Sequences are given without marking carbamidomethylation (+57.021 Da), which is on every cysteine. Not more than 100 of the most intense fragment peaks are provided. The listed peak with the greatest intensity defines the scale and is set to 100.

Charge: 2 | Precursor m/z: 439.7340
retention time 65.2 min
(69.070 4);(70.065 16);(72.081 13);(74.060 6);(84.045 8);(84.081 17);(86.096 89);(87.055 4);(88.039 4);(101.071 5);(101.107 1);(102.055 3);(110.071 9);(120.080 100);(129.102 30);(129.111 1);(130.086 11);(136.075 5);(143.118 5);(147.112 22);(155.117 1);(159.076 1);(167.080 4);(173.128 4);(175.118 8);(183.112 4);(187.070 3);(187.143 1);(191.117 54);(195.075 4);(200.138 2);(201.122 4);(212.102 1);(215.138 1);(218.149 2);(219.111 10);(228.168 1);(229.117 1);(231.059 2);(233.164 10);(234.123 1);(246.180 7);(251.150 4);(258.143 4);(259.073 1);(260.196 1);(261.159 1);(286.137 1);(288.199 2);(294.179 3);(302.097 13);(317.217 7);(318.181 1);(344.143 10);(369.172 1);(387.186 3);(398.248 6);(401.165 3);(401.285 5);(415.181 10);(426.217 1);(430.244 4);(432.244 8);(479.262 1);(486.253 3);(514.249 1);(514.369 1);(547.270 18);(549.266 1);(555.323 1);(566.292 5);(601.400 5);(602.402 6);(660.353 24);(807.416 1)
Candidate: AFIDDAVK
Confidence: very strong
Chemical formula: C40H63N9O13
Theoretical neutral mass: 877.4545 Da
Precursor error: -1.2 ppm
Bonds covered: 7 of 7
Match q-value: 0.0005
Interpreted peaks:
immonium V 72.081
immonium K-NH3 84.081
immonium L/I 86.096
immonium D 88.039
immonium K 101.107
immonium F 120.080
y(1)-H2O+ 129.102
y(1)-NH3+ 130.086
y(1)+ 147.112
int DA-CO 159.076
int DA 187.070
a(2)+ 191.117
int ID-CO 201.122
b(2)+ 219.111
y(2)-H2O+ 228.168
int ID 229.117
int DD 231.059
int FI-CO 233.164
y(2)+ 246.180
int FI 261.159
int DAV 286.137
int DDA 302.097
y(3)+ 317.217
int IDD 344.143
int DDAV 401.165
int IDDA 415.181
y(4)+ 432.244
y(5)+ 547.270
y(6)+ 660.353
y(7)+ 807.416

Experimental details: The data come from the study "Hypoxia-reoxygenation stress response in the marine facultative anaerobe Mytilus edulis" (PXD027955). Sample source (organism): Mytilus edulis. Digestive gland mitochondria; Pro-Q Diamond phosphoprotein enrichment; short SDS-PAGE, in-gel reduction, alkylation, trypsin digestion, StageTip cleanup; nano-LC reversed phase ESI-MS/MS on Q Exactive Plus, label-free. Sample details: material: digestive gland mitochondria; extract: phosphoprotein enrichment; treatment: normoxic control. Enzyme used for proteolysis: trypsin.